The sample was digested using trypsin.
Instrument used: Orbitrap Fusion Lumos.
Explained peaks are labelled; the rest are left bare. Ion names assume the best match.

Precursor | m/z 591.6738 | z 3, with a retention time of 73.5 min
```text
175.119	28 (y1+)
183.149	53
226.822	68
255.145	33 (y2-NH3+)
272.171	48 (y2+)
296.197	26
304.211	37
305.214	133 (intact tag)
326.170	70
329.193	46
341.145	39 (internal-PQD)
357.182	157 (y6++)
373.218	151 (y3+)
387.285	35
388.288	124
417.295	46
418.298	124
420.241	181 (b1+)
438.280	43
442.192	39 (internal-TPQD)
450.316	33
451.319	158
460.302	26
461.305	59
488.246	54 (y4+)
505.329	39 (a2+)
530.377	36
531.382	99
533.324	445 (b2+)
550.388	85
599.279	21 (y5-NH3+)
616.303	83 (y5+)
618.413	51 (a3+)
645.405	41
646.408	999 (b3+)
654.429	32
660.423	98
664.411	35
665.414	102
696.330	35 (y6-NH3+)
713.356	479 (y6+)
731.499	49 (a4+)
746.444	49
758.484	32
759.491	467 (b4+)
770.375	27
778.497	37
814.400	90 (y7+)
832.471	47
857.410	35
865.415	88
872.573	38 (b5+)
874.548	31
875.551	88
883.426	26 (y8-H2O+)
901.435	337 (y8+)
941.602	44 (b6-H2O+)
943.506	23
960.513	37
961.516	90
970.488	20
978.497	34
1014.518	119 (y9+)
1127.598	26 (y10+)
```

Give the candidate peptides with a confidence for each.
[TMTpro]-DILIISTPQDTPR 0.99

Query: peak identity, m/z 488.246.
At m/z 488.246 the ion is y4+, which denotes the last 4 residues (DTPR), charge 1+.

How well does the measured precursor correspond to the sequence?
m/z calculated: 591.6741. Resulting error: -0.5 ppm.

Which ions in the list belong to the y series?
y1, y2, y3, y4, y5, y6, y7, y8, y9 and y10.

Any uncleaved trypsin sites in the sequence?
The peptide contains none.